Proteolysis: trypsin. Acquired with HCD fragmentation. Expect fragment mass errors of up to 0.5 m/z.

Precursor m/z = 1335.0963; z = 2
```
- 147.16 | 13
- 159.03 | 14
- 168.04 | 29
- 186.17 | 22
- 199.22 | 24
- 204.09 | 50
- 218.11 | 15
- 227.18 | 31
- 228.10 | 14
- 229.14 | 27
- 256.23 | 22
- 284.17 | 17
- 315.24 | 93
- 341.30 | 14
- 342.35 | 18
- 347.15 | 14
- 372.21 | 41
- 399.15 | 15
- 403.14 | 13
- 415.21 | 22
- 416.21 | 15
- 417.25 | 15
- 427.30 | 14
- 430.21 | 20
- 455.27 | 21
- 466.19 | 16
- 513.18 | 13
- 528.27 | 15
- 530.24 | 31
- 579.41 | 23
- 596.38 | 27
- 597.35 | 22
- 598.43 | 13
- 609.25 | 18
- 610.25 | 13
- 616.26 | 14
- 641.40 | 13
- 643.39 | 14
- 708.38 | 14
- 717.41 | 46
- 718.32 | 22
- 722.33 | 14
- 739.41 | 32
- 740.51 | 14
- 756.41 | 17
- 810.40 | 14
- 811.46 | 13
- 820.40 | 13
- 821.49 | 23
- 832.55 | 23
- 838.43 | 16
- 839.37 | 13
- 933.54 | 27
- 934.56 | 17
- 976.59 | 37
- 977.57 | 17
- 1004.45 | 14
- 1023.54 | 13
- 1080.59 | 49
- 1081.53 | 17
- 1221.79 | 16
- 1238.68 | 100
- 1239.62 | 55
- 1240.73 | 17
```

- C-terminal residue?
  It is lysine (K).

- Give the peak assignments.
  - 147.16: y1
- 218.11: y2
- 315.24: y3
- 430.21: y4
- 616.26: y5
- 717.41: y6
- 832.55: y7
- 933.54: y8
- 1080.59: y9
- 1238.68: y11
- 227.18: b2
- 341.30: b3
- 455.27: b4
- 641.40: b5
- 756.41: b6
- 739.41: b6-NH3
- 838.43: b7-NH3
- 199.22: a2
- 427.30: a4
- 159.03: Imm-W
- 718.32: y6 iso1
- 740.51: b6-NH3 iso1
- 934.56: y8 iso1
- 1081.53: y9 iso1
- 1239.62: y11 iso1

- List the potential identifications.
  LLNNWDVC[Carbamidomethyl]ADMVGTFTDTE[Carbamidomethyl]DPAK (85%); else LLNNWDVC[Carbamidomethyl]ADMVGTFTDTED[Carbamidomethyl]PAK (5%)

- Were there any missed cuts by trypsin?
  Zero.

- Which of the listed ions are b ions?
  b2, b3, b4, b5 and b6.

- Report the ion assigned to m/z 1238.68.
  m/z 1238.68: y11, the last 11 residues (GTFTDTEDPAK), charge 1+.

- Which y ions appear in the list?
  y1, y2, y3, y4, y5, y6, y7, y8, y9 and y11.